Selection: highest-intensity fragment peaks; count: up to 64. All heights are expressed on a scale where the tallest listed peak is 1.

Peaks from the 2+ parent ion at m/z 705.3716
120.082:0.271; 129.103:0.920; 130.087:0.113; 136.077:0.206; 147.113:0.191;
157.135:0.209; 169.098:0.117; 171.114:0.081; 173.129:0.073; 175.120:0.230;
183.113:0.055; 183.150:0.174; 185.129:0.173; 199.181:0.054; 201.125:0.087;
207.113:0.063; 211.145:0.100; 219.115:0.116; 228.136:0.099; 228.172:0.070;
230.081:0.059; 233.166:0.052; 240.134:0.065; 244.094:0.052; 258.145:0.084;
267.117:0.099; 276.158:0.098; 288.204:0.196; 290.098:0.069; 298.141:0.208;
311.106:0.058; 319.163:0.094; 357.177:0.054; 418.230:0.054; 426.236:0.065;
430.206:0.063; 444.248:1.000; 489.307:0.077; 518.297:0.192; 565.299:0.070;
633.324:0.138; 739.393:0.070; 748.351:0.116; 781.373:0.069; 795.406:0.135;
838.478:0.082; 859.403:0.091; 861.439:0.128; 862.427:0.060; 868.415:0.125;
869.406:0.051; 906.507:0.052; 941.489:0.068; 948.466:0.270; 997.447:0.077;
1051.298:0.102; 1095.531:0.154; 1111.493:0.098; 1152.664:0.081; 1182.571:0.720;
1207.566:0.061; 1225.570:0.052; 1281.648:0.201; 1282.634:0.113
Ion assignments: 175.120: y1 +R | 288.204: y2 +I | 518.297: y4 +TE | 633.324: y5 +D | 748.351: y6 +D | 861.439: y7 +L | 948.466: y8 +S | 1095.531: y9 +F | 1182.571: y10 +S | 1281.648: y11 +V | 228.172: b2 +KV | 211.145: b2-NH3 | 120.082: imm. F
Putative peptide: KVSFSLDDTEIR
Probability: 99%
Chemical formula: C61H100N16O22
Calculated mass: 1408.7198 Da
Precursor mass error: +6.3 ppm
Matched intensity: 30%
Cleavages seen: 10 of 11
Neutral mass: 1408.729 Da
Residues whose order the peaks leave open: T9-E10

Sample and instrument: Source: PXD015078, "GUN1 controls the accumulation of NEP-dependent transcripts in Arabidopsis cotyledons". Origin (species): Arabidopsis thaliana. Recorded for this sample: strain: Col-0; genotype: wild type; material: seedlings (cotyledons); treatment: lincomycin; time: 6 days after sowing; extract: soluble protein fraction. The protease used was trypsin. MS instrument: Q Exactive.